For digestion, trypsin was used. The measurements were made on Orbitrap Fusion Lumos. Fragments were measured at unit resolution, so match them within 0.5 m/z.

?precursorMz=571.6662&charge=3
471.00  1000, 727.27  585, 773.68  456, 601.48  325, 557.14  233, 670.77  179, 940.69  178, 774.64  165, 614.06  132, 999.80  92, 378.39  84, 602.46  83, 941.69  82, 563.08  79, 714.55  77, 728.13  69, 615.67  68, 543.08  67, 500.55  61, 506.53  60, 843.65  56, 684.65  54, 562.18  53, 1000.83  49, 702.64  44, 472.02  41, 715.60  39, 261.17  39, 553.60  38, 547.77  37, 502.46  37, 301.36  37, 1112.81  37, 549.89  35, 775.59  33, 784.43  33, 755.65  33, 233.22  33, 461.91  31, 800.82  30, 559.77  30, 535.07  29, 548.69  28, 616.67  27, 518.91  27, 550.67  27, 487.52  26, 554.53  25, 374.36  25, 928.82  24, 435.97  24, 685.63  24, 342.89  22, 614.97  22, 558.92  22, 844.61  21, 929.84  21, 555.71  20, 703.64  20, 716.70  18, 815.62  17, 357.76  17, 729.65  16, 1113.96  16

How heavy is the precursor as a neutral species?
The expression (m/z − 1.00728) × 3 evaluates to 1711.977 Da.

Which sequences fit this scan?
KLFLLSAPEIPDIEK
Probability: 99%

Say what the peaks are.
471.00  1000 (y8++), 727.27  585 (unknown), 773.68  456 (b7), 601.48  325 (y5), 557.14  233 (b10++), 670.77  179 (unknown), 940.69  178 (y8), 774.64  165 (b7 13C), 614.06  132 (unknown), 999.80  92 (b9), 378.39  84 (b7-H2O++), 602.46  83 (y5 13C), 941.69  82 (y8 13C), 563.08  79 (unknown), 714.55  77 (y6), 728.13  69 (unknown), 615.67  68 (b5), 543.08  67 (unknown), 500.55  61 (b9++), 506.53  60 (y9++), 843.65  56 (y7), 684.65  54 (b6-H2O), 562.18  53 (unknown), 1000.83  49 (b9 13C), 702.64  44 (b6), 472.02  41 (unknown), 715.60  39 (y6 13C), 261.17  39 (unknown), 553.60  38 (unknown), 547.77  37 (unknown), 502.46  37 (b4), 301.36  37 (y5++), 1112.81  37 (b10), 549.89  35 (y10++), 775.59  33 (unknown), 784.43  33 (unknown), 755.65  33 (b7-H2O), 233.22  33 (unknown), 461.91  31 (unknown), 800.82  30 (unknown), 559.77  30 (unknown), 535.07  29 (unknown), 548.69  28 (unknown), 616.67  27 (b5 13C), 518.91  27 (unknown), 550.67  27 (unknown), 487.52  26 (unknown), 554.53  25 (unknown), 374.36  25 (unknown), 928.82  24 (unknown), 435.97  24 (b8++), 685.63  24 (unknown), 342.89  22 (unknown), 614.97  22 (unknown), 558.92  22 (unknown), 844.61  21 (y7 13C), 929.84  21 (unknown), 555.71  20 (unknown), 703.64  20 (b6 13C), 716.70  18 (unknown), 815.62  17 (unknown), 357.76  17 (unknown), 729.65  16 (unknown), 1113.96  16 (b10 13C)